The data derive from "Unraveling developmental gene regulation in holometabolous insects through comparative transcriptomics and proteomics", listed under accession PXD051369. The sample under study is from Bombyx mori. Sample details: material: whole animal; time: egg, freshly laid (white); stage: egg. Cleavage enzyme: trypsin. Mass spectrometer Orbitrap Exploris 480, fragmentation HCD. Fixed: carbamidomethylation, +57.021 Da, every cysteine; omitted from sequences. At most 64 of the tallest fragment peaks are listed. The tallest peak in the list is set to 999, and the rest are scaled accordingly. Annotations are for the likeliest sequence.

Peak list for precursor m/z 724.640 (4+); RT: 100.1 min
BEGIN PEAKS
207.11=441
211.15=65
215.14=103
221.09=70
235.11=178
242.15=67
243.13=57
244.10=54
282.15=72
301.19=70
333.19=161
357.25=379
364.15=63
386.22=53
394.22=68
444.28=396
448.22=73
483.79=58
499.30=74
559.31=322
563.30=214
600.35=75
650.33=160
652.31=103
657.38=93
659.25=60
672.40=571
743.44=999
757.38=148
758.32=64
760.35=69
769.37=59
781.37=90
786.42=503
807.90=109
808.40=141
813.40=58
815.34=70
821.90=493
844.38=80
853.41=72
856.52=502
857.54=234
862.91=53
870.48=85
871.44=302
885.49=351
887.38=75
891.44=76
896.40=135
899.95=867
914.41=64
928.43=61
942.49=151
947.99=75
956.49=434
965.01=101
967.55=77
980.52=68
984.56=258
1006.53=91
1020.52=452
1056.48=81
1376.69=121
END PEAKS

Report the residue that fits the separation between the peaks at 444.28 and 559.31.
Difference 115.03, in line with aspartate (D) (residue mass 115.03).

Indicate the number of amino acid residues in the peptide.
Residues: 26.

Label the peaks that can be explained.
y3 +PIK at 357.25; y4 +S at 444.28; y5 +D at 559.31; y6 +L at 672.40; y7 +A at 743.44; y8 +I at 856.52; b3 +RTQ at 386.22; b4 +L at 499.30; b5 +T at 600.35; b6 +G at 657.38; b7 +E at 786.42; b8 +V at 885.49; b9 +V at 984.56; b12 +YND at 1376.69; b13²⁺ +H at 757.38; b14²⁺ +E at 821.90; b15²⁺ +V at 871.44; b16²⁺ +G at 899.95; b17²⁺ +L at 956.49; b18²⁺ +Q at 1020.52; y9-NH3 at 967.55; y9-H2O²⁺ at 483.79; b16-NH3²⁺ at 891.44; b17-NH3²⁺ at 947.99; internal PI at 211.15; internal LT at 215.14; internal QL at 242.15

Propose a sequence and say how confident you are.
1) RTQLTGEVVYNDHEVGLQIALDSPIK [0.99]

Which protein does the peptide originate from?
Apolipophorins (A0A8R2AHC4), residues 1029 to 1054; the same sequence is also encoded elsewhere (other genes: 2).

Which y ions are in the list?
y3, y4, y5, y6, y7 and y8.